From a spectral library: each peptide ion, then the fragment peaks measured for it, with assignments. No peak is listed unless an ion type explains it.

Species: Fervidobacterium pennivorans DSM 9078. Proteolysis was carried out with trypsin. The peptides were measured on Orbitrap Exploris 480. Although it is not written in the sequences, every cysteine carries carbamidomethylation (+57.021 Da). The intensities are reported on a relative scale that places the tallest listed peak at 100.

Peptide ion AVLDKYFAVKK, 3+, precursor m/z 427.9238
120.081 / 16 = F immonium
129.102 / 73 = y1-18
130.086 / 11 = y1-17
136.075 / 9 = Y immonium
143.118 / 100 = a2
147.113 / 21 = y1
171.113 / 19 = b2
275.208 / 13 = y2
382.174 / 6 = internal YFA
442.273 / 10 = y7^2
445.315 / 9 = y4
499.786 / 10 = y8^2
556.329 / 21 = y9^2
592.384 / 13 = y5
755.446 / 23 = y6
883.540 / 7 = y7
998.566 / 9 = y8
P(correct): 99%